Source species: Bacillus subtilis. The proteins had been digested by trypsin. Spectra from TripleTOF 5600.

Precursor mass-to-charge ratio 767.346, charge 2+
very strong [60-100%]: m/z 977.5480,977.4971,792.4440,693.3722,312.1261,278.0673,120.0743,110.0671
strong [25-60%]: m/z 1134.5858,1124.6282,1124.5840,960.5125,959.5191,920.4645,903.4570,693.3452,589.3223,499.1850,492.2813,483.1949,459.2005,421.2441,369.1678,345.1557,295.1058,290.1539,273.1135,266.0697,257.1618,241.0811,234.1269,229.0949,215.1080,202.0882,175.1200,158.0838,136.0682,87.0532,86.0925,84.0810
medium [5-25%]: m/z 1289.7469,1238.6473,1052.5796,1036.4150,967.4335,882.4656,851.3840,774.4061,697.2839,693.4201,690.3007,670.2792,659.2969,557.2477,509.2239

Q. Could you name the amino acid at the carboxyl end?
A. Arginine (R).

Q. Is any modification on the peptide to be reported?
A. Yes - phosphorylation on S1.

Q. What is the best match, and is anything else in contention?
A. {"S(ph)QNFGQVSNAFVR": "almost certain, 99%"}

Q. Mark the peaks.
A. {"175.1200": "y1", "257.1618": "y2-NH3", "312.1261": "b3-H3PO4", "459.2005": "b4-H3PO4", "589.3223": "y5-NH3", "693.3722": "y6", "792.4440": "y7", "903.4570": "y8-NH3", "959.5191": "y9-H2O", "960.5125": "y9-NH3", "977.4971": "y9", "1124.5840": "y10", "1238.6473": "y11"}